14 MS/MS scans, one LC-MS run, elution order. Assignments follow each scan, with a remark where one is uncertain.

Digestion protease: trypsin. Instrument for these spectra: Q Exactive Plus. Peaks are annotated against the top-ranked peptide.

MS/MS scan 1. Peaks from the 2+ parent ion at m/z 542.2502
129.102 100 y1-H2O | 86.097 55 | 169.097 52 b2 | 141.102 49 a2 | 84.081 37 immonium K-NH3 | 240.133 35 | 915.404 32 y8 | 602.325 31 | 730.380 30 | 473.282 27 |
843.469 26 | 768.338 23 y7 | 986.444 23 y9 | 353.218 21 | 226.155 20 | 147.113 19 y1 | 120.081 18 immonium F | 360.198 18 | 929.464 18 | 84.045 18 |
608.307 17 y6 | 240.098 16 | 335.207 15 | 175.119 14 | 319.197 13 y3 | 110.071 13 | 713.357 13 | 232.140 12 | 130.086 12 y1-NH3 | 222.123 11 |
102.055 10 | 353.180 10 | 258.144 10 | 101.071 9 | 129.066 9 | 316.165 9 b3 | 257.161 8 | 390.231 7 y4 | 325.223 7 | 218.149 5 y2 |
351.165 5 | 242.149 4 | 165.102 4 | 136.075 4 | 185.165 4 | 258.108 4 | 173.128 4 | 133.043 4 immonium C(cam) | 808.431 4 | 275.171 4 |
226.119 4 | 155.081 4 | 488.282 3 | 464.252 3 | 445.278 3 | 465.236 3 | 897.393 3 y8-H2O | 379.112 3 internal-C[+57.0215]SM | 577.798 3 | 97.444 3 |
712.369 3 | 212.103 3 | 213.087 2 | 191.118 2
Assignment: PAFC[+57.0215]SMATAK (0.99)
Calculated monoisotopic mass: 1082.4889 Da
Precursor error: -2.8 ppm

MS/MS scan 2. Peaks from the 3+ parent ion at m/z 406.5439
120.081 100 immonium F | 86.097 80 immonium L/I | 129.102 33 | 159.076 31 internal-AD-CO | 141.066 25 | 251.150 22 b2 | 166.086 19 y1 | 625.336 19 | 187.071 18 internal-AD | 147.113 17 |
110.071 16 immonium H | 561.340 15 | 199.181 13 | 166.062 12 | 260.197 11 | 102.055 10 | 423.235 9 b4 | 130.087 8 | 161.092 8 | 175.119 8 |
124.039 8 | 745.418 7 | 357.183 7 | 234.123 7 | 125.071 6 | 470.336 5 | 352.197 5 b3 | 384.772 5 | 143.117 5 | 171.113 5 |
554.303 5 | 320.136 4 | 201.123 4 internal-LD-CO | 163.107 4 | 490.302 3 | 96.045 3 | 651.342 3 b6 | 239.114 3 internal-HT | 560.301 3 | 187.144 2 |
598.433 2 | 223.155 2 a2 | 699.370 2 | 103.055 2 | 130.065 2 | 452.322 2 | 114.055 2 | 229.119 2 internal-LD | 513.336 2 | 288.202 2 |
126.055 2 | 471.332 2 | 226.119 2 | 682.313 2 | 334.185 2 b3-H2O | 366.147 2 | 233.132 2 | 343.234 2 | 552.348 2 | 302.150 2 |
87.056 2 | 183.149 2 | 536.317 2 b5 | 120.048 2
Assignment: IHTALDKADSF (0.85) / something unlisted (0.15)
Calculated monoisotopic mass: 1216.6088 Da
Precursor error: +0.9 ppm

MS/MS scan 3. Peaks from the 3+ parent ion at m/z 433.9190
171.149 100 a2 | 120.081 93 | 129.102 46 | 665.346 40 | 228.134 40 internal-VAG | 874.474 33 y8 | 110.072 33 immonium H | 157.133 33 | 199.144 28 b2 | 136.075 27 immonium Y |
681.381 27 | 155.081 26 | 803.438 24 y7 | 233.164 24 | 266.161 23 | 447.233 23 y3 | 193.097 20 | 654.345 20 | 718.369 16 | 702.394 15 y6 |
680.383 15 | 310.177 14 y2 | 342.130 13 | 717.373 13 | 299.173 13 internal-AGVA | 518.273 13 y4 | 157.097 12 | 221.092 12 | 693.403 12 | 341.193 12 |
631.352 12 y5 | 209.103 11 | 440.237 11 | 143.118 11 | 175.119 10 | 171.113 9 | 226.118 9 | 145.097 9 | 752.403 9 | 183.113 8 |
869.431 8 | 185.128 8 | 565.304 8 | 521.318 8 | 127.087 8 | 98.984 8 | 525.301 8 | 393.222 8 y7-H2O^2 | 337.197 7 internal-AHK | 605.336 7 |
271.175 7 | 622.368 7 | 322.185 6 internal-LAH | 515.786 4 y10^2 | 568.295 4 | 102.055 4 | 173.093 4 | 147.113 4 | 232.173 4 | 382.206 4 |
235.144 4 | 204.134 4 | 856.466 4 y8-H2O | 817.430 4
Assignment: VVAGVATALAHKY (0.99)
Calculated monoisotopic mass: 1298.7347 Da
Precursor error: +0.4 ppm

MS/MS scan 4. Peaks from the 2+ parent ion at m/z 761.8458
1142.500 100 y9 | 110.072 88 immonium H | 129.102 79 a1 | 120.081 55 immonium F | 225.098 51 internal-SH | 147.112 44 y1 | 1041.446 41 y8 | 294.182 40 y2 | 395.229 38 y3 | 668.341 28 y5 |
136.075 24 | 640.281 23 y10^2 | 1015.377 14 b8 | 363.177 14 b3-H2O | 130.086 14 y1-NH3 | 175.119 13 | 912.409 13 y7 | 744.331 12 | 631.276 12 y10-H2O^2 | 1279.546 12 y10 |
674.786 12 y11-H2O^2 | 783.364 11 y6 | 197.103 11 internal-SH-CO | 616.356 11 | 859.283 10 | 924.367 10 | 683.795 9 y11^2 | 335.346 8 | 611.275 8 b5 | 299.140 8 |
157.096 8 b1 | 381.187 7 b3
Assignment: [+43.0058]-ISHTEEDC[+57.0215]LTFK (0.90)
Calculated monoisotopic mass: 1521.6770 Da
Precursor error: +0.1 ppm

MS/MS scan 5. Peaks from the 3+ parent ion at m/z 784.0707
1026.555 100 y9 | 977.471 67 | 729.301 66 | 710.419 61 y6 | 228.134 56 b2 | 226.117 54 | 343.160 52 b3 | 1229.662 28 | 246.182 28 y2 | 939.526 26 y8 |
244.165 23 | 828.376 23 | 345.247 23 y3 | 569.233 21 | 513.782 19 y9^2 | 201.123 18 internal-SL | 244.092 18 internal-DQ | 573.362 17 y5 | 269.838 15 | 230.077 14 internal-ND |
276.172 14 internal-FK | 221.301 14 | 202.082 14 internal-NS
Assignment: INDFKDQFNSLSTQHDIVVK picked at isotope +2 (0.90)
Calculated monoisotopic mass: 2347.1808 Da

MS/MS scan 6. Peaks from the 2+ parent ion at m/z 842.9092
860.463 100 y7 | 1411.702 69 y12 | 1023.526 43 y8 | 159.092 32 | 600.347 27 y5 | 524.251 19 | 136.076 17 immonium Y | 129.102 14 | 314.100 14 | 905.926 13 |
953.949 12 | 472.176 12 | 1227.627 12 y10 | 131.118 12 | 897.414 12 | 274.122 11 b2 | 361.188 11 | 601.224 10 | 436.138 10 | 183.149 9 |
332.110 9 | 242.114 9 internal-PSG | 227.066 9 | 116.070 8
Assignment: LC[+57.0215]PSGFYPYPVQTR (0.90)
Calculated monoisotopic mass: 1683.8079 Da
Precursor error: -2.4 ppm

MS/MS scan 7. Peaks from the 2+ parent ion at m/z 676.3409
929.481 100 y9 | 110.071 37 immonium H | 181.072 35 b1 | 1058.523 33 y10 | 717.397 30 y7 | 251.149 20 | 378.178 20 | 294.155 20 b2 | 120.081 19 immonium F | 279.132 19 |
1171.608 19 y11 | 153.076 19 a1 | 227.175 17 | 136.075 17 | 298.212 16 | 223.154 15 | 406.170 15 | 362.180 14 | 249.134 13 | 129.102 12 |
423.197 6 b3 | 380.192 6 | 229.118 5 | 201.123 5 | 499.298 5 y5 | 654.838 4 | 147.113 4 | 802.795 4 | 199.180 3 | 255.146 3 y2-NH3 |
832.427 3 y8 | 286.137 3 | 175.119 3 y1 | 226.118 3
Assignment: [+43.0058]-HLEPDAFGGLPR (0.85) / something unlisted (0.15)
Calculated monoisotopic mass: 1350.6680 Da
Precursor error: -0.6 ppm

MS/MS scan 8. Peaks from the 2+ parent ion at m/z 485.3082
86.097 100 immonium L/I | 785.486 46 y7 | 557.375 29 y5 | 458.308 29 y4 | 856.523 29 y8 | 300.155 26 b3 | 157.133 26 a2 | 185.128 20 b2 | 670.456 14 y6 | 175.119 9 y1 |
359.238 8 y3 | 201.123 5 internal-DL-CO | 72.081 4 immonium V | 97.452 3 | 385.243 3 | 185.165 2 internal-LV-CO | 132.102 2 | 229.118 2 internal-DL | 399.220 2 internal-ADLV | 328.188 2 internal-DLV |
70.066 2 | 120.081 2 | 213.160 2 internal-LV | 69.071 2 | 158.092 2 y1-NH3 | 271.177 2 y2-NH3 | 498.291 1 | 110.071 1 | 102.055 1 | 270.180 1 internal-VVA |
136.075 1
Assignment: IADLVVALR (0.99)
Calculated monoisotopic mass: 968.6019 Da
Precursor error: -0.0 ppm

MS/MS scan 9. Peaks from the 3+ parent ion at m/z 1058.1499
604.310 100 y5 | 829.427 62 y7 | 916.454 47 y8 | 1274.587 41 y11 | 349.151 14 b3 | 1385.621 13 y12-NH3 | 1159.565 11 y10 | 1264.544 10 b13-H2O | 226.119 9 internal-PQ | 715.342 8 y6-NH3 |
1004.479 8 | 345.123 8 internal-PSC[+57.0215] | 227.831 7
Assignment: QGYVTNTGETSGSITC[+57.0215]LQN[+0.9840]GWSPQPSC[+57.0215]IK picked at isotope +1 (0.60) / something unlisted (0.40)

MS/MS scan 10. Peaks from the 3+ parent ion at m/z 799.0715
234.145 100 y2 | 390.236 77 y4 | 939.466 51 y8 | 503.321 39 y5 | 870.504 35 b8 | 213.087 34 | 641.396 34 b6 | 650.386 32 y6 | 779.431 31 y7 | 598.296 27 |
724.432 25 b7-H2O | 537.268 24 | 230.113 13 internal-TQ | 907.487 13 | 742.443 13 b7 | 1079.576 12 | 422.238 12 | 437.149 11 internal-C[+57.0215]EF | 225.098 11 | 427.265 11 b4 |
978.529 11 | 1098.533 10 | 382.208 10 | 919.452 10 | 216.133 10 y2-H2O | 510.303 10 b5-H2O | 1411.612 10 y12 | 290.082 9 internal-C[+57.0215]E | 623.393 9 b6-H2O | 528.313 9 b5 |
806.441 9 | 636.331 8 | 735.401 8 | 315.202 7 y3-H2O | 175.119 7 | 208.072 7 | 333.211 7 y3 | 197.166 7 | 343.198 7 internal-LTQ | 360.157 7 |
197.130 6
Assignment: KLNATLTQLDDNQC[+57.0215]EFLGVSK picked at isotope +1 (0.99)
Calculated monoisotopic mass: 2393.1897 Da

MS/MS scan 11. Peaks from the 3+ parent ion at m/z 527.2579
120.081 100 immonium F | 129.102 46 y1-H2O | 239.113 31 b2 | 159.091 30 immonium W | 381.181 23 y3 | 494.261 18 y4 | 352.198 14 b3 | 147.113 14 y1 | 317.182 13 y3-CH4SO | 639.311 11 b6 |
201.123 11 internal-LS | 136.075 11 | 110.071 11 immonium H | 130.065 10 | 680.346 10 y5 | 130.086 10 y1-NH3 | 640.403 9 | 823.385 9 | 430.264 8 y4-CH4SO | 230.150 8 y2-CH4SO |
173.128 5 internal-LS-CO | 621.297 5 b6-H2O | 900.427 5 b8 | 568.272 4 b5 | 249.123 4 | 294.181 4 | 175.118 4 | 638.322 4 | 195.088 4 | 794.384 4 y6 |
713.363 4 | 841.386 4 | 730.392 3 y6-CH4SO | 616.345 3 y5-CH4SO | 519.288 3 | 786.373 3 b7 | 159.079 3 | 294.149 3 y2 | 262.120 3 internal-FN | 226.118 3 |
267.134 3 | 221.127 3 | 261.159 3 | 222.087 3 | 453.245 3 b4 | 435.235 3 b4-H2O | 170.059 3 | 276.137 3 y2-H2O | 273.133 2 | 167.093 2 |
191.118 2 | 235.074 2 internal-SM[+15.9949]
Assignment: THITN[+0.9840]AFNWLSM[+15.9949]K (0.99)
Calculated monoisotopic mass: 1578.7501 Da
Precursor error: +1.1 ppm

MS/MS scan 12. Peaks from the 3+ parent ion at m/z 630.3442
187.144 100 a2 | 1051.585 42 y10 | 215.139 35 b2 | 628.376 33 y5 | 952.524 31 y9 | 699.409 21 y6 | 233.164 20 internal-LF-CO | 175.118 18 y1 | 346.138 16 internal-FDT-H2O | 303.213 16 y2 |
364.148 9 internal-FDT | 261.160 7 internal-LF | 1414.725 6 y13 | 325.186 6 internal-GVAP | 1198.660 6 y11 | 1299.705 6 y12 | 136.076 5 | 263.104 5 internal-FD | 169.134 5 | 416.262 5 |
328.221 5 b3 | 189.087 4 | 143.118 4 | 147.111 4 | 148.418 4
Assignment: TILFDTFVN[-17.0265]GVAPVEKR (0.70) / something unlisted (0.30)

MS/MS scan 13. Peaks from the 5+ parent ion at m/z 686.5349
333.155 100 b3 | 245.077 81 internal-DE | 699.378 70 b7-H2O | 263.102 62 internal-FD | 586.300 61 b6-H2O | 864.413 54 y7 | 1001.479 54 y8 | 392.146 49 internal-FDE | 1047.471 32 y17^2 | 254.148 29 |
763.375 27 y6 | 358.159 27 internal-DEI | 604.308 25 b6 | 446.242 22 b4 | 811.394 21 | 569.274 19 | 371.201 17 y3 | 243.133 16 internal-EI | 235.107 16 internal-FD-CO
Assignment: NAFLGTIFDEILNEQNHNEQVHTTQYHSK picked at isotope +1 (0.90)
Calculated monoisotopic mass: 3426.6229 Da

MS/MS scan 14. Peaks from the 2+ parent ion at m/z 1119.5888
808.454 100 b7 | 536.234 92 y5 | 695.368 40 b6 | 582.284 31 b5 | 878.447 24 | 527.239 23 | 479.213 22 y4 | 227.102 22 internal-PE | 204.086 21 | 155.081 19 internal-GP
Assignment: TITHELLPSINDIAAIGPESF (0.90)
Calculated monoisotopic mass: 2237.1580 Da
Precursor error: +2.3 ppm